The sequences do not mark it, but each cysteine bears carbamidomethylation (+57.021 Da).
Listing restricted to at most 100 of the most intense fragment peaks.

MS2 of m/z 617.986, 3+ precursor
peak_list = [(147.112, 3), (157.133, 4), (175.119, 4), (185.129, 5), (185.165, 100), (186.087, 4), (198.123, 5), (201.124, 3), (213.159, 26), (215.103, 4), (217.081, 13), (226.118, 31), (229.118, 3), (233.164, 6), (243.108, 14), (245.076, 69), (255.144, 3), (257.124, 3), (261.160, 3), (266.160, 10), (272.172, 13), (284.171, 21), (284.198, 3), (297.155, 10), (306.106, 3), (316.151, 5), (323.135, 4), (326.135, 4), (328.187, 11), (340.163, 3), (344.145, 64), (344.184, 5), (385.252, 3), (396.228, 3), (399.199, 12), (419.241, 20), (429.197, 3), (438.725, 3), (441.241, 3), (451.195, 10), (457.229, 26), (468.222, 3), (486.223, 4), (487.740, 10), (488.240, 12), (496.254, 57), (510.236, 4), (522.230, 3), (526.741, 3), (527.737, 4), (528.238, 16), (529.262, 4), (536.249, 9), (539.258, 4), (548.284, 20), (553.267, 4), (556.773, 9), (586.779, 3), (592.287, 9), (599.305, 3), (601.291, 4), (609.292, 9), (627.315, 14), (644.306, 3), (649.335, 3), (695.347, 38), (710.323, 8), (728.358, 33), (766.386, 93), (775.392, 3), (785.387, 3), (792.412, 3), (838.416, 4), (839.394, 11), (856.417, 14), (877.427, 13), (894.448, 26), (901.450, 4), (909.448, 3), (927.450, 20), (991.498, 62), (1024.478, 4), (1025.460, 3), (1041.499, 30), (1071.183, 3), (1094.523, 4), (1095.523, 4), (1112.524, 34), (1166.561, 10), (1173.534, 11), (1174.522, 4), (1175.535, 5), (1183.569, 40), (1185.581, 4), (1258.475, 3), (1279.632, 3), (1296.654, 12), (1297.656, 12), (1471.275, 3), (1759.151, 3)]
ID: LVDEVLAANAQTVEDHK (prob. 0.99)
Mods: none
Share of listed intensity explained: 44%
Bond coverage: 15 of 16
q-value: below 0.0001
Source protein: Aspartyl/glutamyl-tRNA(Asn/Gln) amidotransferase subunit B (gatB, P61341)
Position in protein: 424-440
Precursor neutral mass: 1850.936 Da
Residues whose order the peaks leave open: L1-V2
Peak labels:
185.17 a2
344.15 int. VDE
1183.57 y11
1112.52 y10
728.36 y6
1041.50 y9
457.23 b4
213.16 b2
284.17 y2
927.45 y8
528.24 y4
627.32 y5
856.42 y7
1297.66 y12 13C
399.20 y3
1296.65 y12
839.39 y7-NH3
328.19 b3
266.16 y2-H2O
592.29 y11^2
556.77 y10^2
609.29 y5-H2O
510.24 y4-H2O
326.14 int. VDE-H2O
1095.52 y10-H2O 13C
1094.52 y10-H2O
1024.48 y9-NH3
257.12 int. AAN
1279.63 y12-NH3
909.45 y8-H2O
284.20 int. VLA
147.11 y1

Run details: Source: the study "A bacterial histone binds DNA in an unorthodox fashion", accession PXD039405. Conditions of this sample: organism: Bdellovibrio bacteriovorus; material: cells; extract: whole cell extract; method: Q Exactive, HCD, 120 min gradient. Digested with trypsin. Frag. method: HCD.